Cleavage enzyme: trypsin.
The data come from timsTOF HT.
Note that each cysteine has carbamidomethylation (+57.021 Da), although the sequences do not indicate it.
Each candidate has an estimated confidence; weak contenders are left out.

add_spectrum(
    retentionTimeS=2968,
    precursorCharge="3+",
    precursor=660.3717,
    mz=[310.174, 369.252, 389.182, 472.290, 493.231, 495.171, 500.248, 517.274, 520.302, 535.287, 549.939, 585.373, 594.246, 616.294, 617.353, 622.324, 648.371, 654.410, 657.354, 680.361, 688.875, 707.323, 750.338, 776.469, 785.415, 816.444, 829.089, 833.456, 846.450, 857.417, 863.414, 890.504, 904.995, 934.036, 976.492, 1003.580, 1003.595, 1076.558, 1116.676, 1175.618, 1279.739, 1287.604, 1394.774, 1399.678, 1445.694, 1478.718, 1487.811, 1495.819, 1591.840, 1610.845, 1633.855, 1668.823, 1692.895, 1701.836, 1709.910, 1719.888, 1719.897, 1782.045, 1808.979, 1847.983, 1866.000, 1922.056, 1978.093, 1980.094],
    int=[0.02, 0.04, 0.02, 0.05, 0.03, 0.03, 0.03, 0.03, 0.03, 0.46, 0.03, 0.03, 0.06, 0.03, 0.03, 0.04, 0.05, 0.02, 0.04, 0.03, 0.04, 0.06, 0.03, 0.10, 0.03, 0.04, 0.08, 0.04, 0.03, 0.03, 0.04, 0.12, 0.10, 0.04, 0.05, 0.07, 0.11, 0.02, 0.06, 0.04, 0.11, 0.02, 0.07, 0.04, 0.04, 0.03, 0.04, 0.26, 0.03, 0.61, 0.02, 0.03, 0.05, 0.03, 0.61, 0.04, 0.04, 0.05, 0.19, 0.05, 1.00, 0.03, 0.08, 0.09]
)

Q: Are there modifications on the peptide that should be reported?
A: No, there is none to report.

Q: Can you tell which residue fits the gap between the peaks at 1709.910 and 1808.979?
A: The spacing of 99.069 matches valine (V), whose residue mass is 99.068.

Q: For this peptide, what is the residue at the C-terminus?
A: Lysine, K.

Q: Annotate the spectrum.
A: 310.174 (y2), 535.287 (y4), 648.371 (y5), 776.469 (y6), 890.504 (y7), 1003.595 (y8), 1116.676 (y9), 1279.739 (y10), 1394.774 (y11), 1495.819 (y12), 1610.845 (y13), 1709.910 (y14), 1808.979 (y15), 904.995 (y15++), 1866.000 (y16), 369.252 (b4), 863.414 (b8), 976.492 (b9), 517.274 (y4-H2O), 688.875 (y11-H2O++), 1692.895 (y14-NH3), 846.450 (y14-H2O++), 1847.983 (y16-H2O), 657.354 (b12-H2O++), 389.182 (PQY internal), 493.231 (TDYI internal), 495.171 (DTDY internal)

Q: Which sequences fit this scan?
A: IGVVDTDYILNKLPQYK, 99%

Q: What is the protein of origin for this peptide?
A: OmpH family outer membrane protein (D1631_04800, A0A3M7TJK4), residues 24 to 40.

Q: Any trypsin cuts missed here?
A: Cleavage was missed after K12, for a total of 1.

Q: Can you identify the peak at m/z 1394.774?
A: Ion y11 is the peak at m/z 1394.774: the last 11 residues (DYILNKLPQYK), charge 1+.